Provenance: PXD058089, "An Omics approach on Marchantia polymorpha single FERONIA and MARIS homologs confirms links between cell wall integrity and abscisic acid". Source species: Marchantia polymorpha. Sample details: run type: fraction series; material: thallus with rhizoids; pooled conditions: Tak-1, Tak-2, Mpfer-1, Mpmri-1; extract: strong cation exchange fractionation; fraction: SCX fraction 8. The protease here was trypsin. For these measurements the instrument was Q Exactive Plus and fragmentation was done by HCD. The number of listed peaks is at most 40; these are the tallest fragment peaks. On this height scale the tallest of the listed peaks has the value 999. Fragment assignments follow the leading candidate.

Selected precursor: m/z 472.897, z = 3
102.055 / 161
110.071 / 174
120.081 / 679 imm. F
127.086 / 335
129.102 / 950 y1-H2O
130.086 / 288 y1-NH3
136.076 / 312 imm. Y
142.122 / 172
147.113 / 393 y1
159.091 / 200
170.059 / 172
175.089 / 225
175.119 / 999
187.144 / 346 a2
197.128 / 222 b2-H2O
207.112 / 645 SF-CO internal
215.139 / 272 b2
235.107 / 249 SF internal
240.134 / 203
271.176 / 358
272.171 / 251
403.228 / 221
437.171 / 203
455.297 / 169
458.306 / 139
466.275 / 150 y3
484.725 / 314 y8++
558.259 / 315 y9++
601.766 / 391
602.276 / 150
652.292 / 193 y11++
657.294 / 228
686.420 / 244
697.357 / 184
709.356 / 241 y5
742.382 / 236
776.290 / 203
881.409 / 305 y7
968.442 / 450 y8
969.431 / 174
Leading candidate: LTSFSGDQDRYK [firm, 99%]
Modifications: none | Elemental formula: C61H93N17O22 | Calculated mass: 1415.6681 Da | Cleavages seen: 8 of 11 | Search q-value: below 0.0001 | Neutral mass: 1415.669 Da | Order not shown by the fragments: G6-D7, Q8-D9, R10-Y11